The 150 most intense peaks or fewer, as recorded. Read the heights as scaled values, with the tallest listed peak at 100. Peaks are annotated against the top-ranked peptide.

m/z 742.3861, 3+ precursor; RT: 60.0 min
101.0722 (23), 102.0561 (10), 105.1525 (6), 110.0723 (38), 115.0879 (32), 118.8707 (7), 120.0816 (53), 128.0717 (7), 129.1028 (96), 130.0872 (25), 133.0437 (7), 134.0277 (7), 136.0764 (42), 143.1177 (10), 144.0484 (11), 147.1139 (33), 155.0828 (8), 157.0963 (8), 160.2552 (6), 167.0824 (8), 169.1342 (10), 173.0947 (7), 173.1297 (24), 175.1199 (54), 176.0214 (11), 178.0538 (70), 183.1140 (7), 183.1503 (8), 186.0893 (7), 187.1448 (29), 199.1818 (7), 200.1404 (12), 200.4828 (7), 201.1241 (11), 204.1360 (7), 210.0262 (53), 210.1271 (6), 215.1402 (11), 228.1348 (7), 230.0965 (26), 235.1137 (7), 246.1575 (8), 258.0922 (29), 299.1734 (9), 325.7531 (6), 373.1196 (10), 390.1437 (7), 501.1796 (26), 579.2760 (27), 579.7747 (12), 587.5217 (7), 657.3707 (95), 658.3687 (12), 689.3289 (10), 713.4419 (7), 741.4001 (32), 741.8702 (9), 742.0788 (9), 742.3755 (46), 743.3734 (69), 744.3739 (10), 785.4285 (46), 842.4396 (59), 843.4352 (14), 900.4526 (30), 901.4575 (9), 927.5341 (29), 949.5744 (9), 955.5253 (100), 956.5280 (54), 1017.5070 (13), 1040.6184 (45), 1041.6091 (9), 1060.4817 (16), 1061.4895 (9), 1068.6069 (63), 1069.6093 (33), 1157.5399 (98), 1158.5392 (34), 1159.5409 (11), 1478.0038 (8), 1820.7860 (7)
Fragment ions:
| m/z | ion |
|---|---|
| 101.0722 | immonium Q |
| 133.0437 | immonium C(cam) |
| 175.1199 | y1 |
| 246.1575 | y2 |
| 299.1734 | internal-NLA |
| 373.1196 | internal-PC[+57.0215]D |
| 501.1796 | internal-PC[+57.0215]DQ |
| 579.2760 | y10^2 |
| 579.7747 | y10^2 isotope |
| 657.3707 | y6 |
| 658.3687 | y6 isotope |
| 785.4285 | y7 |
| 842.4396 | b8 |
| 900.4526 | y8 |
| 901.4575 | y8 isotope |
| 927.5341 | a9 |
| 955.5253 | b9 |
| 956.5280 | b9 isotope |
| 1017.5070 | b19-NH3^2 |
| 1040.6184 | a10 |
| 1060.4817 | y9 |
| 1061.4895 | y9 isotope |
| 1068.6069 | b10 |
| 1069.6093 | b10 isotope |
| 1157.5399 | y10 |
| 1158.5392 | y10 isotope |
| 1159.5409 | y10 2nd isotope |
Proposed sequence: SVLRGDDVLLPC[+57.0215]DQPSNLAR [0.90]
PTMs: carbamidomethylation on C12
Formula: C93H157N29O32S
Theoretical neutral mass: 2224.1270 Da
Error: +4.2 ppm
Matched intensity: 48%
Bond coverage: 9 of 19
Observed mass: 2224.136 Da

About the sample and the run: The sample was prepared from Homo sapiens. Recorded for this sample: material: colon tissue; method: LC-MS/MS, Q Exactive HF. Protein digestion was performed with trypsin. Which fragmentation method? HCD.